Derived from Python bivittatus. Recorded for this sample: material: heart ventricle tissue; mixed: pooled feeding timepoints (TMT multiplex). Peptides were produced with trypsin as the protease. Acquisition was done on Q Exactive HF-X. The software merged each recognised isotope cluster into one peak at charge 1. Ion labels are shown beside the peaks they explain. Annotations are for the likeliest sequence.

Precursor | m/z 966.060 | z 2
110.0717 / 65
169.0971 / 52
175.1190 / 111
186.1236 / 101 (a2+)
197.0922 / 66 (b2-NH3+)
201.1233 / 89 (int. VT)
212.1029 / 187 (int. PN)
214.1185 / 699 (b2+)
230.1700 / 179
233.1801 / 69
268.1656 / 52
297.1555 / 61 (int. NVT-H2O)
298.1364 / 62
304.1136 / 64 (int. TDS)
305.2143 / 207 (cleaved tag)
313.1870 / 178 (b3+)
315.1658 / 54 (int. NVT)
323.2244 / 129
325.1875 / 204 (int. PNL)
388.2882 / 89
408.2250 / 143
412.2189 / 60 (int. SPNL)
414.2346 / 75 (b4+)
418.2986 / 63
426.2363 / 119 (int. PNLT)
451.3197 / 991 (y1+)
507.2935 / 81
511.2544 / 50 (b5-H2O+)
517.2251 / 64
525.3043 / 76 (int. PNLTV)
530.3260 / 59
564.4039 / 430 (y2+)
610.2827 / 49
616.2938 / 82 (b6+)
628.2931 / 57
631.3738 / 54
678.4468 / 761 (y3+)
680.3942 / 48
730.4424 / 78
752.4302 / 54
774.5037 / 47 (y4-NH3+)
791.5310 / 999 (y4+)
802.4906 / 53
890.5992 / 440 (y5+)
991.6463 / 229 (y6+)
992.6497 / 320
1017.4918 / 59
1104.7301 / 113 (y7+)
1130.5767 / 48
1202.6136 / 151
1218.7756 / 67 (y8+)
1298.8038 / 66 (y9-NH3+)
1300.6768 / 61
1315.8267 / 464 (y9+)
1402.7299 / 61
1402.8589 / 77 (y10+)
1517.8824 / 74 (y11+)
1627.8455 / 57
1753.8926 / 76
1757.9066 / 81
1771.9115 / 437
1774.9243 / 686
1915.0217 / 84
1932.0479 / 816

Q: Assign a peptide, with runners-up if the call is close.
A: VNVTDSPNLTVLNIK[TMTpro]
Match confidence: 99%
Other possibilities: nothing close